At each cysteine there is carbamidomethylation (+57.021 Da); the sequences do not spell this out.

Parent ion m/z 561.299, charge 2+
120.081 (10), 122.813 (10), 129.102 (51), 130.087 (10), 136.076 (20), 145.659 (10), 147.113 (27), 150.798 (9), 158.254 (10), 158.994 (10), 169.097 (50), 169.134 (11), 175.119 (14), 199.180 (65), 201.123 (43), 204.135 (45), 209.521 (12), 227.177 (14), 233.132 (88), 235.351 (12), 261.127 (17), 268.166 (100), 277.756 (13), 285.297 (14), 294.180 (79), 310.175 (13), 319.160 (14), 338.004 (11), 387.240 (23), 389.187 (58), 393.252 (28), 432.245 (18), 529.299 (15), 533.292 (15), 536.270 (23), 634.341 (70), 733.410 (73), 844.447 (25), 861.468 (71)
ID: M[+15.9949]LQVTTLDGK - 99%
Mods: oxidation on M1
Calculated mass: 1120.5798 Da
Intensity explained: 53%
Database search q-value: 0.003
Protein: Probable RNA-binding protein 19 (LOC113499013, A0A7E5W3E5)
Position in protein: 756-765
Taxon: Trichoplusia ni
Neutral mass: 1120.583 Da
Fragment assignments: a2 = 233.132 | y7 = 733.410 | y8 = 861.468 | y6 = 634.341 | b3 = 389.187 | y1-H2O = 129.102 | y2 = 204.135 | int. VT = 201.123 | y1 = 147.113 | y8-NH3 = 844.447 | y4 = 432.245 | b2 = 261.127 | y5 = 533.292 | p-CH4SO^2 = 529.299 | y3 = 319.160 | y1-NH3 = 130.087

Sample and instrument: The study covers Spodoptera frugiperda and Trichoplusia ni. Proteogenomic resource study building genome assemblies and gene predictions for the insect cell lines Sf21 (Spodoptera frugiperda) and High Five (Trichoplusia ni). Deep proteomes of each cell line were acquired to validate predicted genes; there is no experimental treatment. Conditions of this sample: strain: High Five; material: cells; extract: tryptic peptides, high pH reversed-phase prefractionated; method: MaxQuant Andromeda peak list, HCD FTMS. The protease used was trypsin. Multiply charged fragments may be listed at their singly charged m/z, since the data were charge-deconvoluted.